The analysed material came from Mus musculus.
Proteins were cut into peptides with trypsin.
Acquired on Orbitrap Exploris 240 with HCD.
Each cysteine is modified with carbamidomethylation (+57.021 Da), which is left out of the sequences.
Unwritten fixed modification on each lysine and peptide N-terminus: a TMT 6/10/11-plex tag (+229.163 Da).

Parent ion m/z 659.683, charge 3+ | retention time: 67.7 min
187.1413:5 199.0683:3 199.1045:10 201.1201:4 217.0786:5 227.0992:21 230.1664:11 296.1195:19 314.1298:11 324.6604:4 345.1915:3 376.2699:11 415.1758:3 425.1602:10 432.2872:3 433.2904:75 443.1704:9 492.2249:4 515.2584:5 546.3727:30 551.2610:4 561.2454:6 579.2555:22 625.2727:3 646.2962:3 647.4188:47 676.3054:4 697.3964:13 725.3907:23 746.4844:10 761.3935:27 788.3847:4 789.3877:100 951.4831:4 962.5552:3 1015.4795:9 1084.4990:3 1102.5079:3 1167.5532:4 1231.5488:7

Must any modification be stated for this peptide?
Yes, record oxidation on M2.

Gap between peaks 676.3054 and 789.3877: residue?
Gap: 113.0823 | Match: leucine or isoleucine (L/I) | Residue mass: 113.0841

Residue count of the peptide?
It contains 14 residues.

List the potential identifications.
DM[Oxidation]SPLPESEVTLGK (near certain)

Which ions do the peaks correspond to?
y1 +K at 376.2699; y2 +G at 433.2904; y3 +L at 546.3727; y4 +T at 647.4188; y5 +V at 746.4844; y7 +SE at 962.5552; b1 +D at 345.1915; b2 +M[Oxidation] at 492.2249; b3 +S at 579.2555; b4 +P at 676.3054; b5 +L at 789.3877; b7 +PE at 1015.4795; b8 +S at 1102.5079; b9 +E at 1231.5488; b3-64 at 515.2584; b3-18 at 561.2454; b5-64 at 725.3907; b7-64 at 951.4831; b8-18 at 1084.4990; b9-64 at 1167.5532; a3 at 551.2610; a5 at 761.3935; internal-ES-18 at 199.0683; internal-PE-28 at 199.1045; internal-VT at 201.1201; internal-ES at 217.0786; internal-PE at 227.0992; internal-PES-18 at 296.1195; internal-PES at 314.1298; internal-PESE at 443.1704; intact tag at 230.1664

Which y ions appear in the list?
y1, y2, y3, y4, y5 and y7.

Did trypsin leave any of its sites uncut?
No site was missed.

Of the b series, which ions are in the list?
b1, b2, b3, b4, b5, b7, b8 and b9.